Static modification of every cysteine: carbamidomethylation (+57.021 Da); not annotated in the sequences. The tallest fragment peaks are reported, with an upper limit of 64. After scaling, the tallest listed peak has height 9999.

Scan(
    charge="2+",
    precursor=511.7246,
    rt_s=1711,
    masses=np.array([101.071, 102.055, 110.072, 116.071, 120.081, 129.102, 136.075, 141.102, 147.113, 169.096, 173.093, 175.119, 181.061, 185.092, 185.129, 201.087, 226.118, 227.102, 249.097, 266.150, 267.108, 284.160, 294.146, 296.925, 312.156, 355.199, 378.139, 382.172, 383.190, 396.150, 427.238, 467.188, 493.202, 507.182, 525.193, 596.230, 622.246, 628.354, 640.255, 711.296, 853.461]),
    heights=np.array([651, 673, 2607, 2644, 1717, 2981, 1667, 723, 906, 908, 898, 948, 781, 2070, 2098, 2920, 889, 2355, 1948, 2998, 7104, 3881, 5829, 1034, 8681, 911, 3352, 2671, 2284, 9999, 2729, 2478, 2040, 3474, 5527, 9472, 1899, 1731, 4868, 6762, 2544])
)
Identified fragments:
  101.07 imm(Q)
  102.06 imm(E)
  110.07 imm(H)
  116.07 y1
  181.06 b2-H2O
  227.10 y2-H2O
  284.16 a3
  294.15 b3-H2O
  312.16 b3
  355.20 a4
  378.14 internal EEH-H2O
  382.17 y3
  383.19 b4
  396.15 internal EEH
  467.19 internal AEEH
  493.20 y4-H2O
  525.19 internal EEHE
  622.25 y5-H2O
  640.26 y5
  711.30 y6
Matches:
- [Gln->pyro-Glu]-QSIAEEHEP, probability 0.99
Theoretical neutral mass: 1021.4353 Da; Error: -0.6 ppm; Intensity explained: 58%; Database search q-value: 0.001; Protein's organism: Toxoplasma gondii; Observed mass: 1021.435 Da; Order taken from the database: Q1-I3, H7-E8

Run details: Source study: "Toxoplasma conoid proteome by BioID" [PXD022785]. The sample material stems from Toxoplasma gondii RH. Sample conditions: strain: RH Δku80 TATi; material: tachyzoites; treatment: biotin; dose: 150 µM; time: 24 h; medium: ED1 medium in human foreskin fibroblasts; extract: streptavidin pulldown. Digestion was done with trypsin. Recorded on Q Exactive.